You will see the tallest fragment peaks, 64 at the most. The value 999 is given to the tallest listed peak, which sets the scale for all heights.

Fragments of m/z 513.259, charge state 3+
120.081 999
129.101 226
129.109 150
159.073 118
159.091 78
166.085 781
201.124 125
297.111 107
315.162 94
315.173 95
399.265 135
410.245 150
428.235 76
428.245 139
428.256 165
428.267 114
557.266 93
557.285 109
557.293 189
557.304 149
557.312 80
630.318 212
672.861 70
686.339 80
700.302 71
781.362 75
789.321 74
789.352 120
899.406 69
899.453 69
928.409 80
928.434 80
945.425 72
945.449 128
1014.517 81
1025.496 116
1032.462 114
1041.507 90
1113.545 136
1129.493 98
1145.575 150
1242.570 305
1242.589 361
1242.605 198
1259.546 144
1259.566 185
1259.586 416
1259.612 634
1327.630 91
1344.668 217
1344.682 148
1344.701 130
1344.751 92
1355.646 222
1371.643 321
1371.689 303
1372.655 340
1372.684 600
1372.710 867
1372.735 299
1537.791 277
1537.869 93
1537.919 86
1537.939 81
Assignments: imm. F at 120.081, a2 at 159.073, y1 at 166.085, b3 at 315.162, b4-H2O at 410.245, b4 at 428.245, b5 at 557.293, b11++ at 630.318, b6 at 686.339, b7 at 789.352, b8-H2O at 899.406, b9 at 1032.462, b10 at 1145.575, b11-NH3 at 1242.570, b11 at 1259.586, a12 at 1344.682, b12-NH3 at 1355.646, b12 at 1372.684
Likeliest peptide: DAKIEECKDLNIF
Reliability: near certain
Not ruled out: -
Mods: none; Elemental formula: C67H108N16O23S; Explained intensity: 39%; Protein: Mucolipin-2 (MCOLN2, Q8IZK6); Protein's organism: Homo sapiens

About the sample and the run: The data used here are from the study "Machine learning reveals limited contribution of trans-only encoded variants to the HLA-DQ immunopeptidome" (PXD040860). Sample origin: Homo sapiens. Recorded for this sample: run type: fraction series; strain: IHW09063; material: HLA-homozygous B lymphoblastoid cells; medium: RPMI with 15% fetal bovine serum and sodium pyruvate; extract: HLA-DQ-bound peptides (SPVL3 antibody affinity eluate); fraction: RP-HPLC fraction 23. Prep note: protease digestion skipped. Recorded on TripleTOF 5600.